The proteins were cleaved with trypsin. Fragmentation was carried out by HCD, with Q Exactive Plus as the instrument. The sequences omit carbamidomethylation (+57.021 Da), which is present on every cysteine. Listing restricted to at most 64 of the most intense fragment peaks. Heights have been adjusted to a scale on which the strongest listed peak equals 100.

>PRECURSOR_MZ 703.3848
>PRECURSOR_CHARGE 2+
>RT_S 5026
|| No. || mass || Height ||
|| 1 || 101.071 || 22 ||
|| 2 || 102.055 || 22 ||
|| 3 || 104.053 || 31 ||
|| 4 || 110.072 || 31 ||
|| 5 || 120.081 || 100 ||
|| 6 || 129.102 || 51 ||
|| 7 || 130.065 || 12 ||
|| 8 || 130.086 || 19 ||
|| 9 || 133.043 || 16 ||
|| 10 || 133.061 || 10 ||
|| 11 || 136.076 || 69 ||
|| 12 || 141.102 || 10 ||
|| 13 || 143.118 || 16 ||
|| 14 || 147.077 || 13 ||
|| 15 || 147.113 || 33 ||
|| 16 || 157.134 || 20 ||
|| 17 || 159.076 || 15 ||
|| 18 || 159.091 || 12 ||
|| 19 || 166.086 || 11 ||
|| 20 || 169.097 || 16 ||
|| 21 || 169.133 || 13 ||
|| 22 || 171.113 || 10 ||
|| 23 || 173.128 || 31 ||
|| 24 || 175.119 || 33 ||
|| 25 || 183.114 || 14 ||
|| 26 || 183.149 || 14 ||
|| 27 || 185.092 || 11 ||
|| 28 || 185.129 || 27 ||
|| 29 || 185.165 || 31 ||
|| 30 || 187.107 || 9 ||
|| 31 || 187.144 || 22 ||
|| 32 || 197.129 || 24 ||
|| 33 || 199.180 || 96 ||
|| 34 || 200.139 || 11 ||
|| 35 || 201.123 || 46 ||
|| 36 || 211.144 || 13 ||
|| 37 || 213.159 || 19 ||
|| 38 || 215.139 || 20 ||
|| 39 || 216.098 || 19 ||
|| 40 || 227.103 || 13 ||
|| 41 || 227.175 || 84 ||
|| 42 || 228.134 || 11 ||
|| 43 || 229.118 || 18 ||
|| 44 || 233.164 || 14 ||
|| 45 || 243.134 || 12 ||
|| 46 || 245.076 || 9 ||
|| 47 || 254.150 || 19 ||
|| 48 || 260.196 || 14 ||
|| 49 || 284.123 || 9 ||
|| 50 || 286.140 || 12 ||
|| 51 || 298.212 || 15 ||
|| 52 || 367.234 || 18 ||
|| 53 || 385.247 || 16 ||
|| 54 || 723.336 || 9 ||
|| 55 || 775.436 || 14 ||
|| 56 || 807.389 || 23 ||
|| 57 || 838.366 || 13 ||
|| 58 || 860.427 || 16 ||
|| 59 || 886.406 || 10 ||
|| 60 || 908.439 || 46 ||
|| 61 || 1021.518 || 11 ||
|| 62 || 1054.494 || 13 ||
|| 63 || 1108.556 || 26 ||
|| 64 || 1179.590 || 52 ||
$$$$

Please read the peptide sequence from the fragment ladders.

The precursor ion (m/z 703.3848, charge 2+) has a neutral mass of 1404.755 Da.

y-ion series, C-terminus onward, starting at 19.018 (water plus a proton):
y1 147.113: +128.095 = K
y2 260.196: +113.083 = L/I
y ion 807.389: +547.193 = a gap of unknown composition
y ion 908.439: +101.050 = T
y ion 1021.518: +113.079 = L/I
y ion 1108.556: +87.038 = S
y ion 1179.590: +71.034 = A
From the last y ion up to MH+: 226.17 = possibly L/I + L/I

b ladder from the N-terminus, baseline proton = 1.007:
b2 227.175: +226.168 = possibly L/I + L/I
b3 298.212: +71.037 = A
b4 385.247: +87.035 = S

These singly charged ions give only part of the sequence: <226.168>ASLT<547.193>LK. I and L are not distinguished.

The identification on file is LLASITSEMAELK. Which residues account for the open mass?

226.168 Da is LL, whose residues add up to 226.168.
547.193 Da is SEMAE, whose residues add up to 547.195.
Calculated mass 1404.753 Da; observed 1404.755 Da.

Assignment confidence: 99%
Ions assigned: 147.113 (y1), 260.196 (y2), 807.389 (y7), 908.439 (y8), 1021.518 (y9), 1108.556 (y10), 1179.590 (y11), 227.175 (b2), 298.212 (b3), 385.247 (b4), 129.102 (y1-H2O), 130.086 (y1-NH3), 367.234 (b4-H2O), 199.180 (a2), 102.055 (immonium E), 104.053 (immonium M)